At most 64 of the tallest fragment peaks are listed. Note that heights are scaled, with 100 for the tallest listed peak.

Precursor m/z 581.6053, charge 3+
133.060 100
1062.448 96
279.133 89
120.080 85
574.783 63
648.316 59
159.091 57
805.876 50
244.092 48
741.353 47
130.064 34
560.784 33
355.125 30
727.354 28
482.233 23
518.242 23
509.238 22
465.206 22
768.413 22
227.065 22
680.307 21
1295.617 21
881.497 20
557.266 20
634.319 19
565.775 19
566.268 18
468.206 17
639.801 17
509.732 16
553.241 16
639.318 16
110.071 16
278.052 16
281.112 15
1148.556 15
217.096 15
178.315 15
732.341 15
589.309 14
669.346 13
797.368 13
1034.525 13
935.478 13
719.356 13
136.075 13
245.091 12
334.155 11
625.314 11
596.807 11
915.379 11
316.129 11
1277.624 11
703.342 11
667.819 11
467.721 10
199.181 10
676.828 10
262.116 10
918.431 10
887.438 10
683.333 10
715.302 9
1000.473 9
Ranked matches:
* FNGGGHINHTLFWEN 0.99
Modified residues: none
Chemical formula: C80H107N23O22
Calculated monoisotopic mass: 1741.7961 Da
Precursor error: -1.2 ppm
Intensity explained: 52%
Backbone bonds with an ion: 9 of 14
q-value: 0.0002
Observed mass: 1741.794 Da
Order not fixed by the main ion series: F1-N2, G3-I7
Labelled peaks:
133.060 100 (y(1))
1062.448 96 (unknown)
279.133 89 (unknown)
120.080 85 (immonium F)
574.783 63 (b(11)(2+))
648.316 59 (b(12)(2+))
159.091 57 (immonium W)
805.876 50 (b(14)(2+))
244.092 48 (y(2)-H2O)
741.353 47 (b(13)(2+))
130.064 34 (unknown)
560.784 33 (unknown)
355.125 30 (unknown)
727.354 28 (unknown)
482.233 23 (unknown)
518.242 23 (b(10)(2+))
509.238 22 (b(10)-H2O(2+))
465.206 22 (y(7)-NH3(2+))
768.413 22 (unknown)
227.065 22 (unknown)
680.307 21 (unknown)
1295.617 21 (b(12))
881.497 20 (unknown)
557.266 20 (unknown)
634.319 19 (unknown)
565.775 19 (b(11)-H2O(2+))
566.268 18 (b(11)-NH3(2+))
468.206 17 (unknown)
639.801 17 (b(12)-NH3(2+))
509.732 16 (b(10)-NH3(2+))
553.241 16 (unknown)
639.318 16 (b(12)-H2O(2+))
110.071 16 (immonium H)
278.052 16 (unknown)
281.112 15 (unknown)
1148.556 15 (b(11))
217.096 15 (unknown)
178.315 15 (unknown)
732.341 15 (b(13)-H2O(2+))
589.309 14 (unknown)
669.346 13 (unknown)
797.368 13 (b(8))
1034.525 13 (unknown)
935.478 13 (unknown)
719.356 13 (unknown)
136.075 13 (unknown)
245.091 12 (b(2)-NH3)
334.155 11 (int FW)
625.314 11 (unknown)
596.807 11 (unknown)
915.379 11 (unknown)
316.129 11 (int WE)
1277.624 11 (b(12)-H2O)
703.342 11 (unknown)
667.819 11 (unknown)
467.721 10 (b(9)(2+))
199.181 10 (unknown)
676.828 10 (unknown)
262.116 10 (b(2))
918.431 10 (unknown)
887.438 10 (unknown)
683.333 10 (b(7))
715.302 9 (unknown)
1000.473 9 (unknown)

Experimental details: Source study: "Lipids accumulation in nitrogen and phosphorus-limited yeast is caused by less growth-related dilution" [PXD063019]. Organisms in this study: Yarrowia lipolytica and Rhodotorula toruloides. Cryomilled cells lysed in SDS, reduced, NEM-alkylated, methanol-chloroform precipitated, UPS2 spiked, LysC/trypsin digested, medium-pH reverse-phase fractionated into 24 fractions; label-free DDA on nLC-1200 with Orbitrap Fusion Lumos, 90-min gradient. Enzyme used for proteolysis: trypsin. The spectra were recorded with HCD fragmentation.